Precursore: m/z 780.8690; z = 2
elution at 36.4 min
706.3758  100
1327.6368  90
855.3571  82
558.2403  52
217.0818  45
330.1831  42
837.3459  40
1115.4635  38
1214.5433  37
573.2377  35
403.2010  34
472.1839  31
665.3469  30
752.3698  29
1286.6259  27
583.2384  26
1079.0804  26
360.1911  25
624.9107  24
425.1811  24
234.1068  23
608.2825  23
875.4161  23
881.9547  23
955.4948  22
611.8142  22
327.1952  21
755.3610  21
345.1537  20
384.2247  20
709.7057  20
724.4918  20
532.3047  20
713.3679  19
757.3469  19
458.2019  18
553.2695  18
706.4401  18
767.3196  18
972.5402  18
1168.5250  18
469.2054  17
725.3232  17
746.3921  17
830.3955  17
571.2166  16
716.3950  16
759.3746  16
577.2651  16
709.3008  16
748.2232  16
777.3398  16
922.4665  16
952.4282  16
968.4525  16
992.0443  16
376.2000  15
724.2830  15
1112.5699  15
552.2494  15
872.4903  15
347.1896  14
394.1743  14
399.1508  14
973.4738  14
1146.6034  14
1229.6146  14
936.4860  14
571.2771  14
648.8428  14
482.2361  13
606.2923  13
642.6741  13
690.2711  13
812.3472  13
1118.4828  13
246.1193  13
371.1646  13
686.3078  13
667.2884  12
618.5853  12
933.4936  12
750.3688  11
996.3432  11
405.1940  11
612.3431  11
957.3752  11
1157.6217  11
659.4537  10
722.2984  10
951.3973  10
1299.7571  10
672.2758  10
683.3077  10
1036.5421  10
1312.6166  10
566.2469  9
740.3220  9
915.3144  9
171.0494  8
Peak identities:
- 217.08: y2-NH3
- 234.11: y2
- 347.19: y3
- 360.19: internal PYV
- 394.17: b3-H2O
- 469.21: b4
- 706.38: y6
- 709.30: b8-H2O
- 837.35: b10-H2O
- 855.36: b10
- 952.43: b11
- 1115.46: b12
- 1214.54: b13
- 1312.62: y14
- 1327.64: b14
ID: FTYGGGGSGAPYVLSQ
Estimated probability: 0.85
Alternative assignments: something else [0.15]
Modifications: none; Precursor mass error: -1.4 ppm; Explained intensity: 28%; Backbone bonds with an ion: 7 of 15; Protein match: Conserved hypothetical cytosolic protein (CCNA_01139, A0A0H3C6K4); Location: 127-142; Protein's organism: Caulobacter vibrioides; Termini: one end was not made by the enzyme; Order not fixed by the main ion series: F1-T2, Y3-G4, G5-A10, S15-Q16

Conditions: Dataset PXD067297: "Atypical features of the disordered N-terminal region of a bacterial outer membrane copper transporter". Sample origin: Caulobacter vibrioides NA1000. The sample: strain: NA1000; medium: PYE. Proteins were subjected to digestion with trypsin. Instrument of acquisition: timsTOF Pro.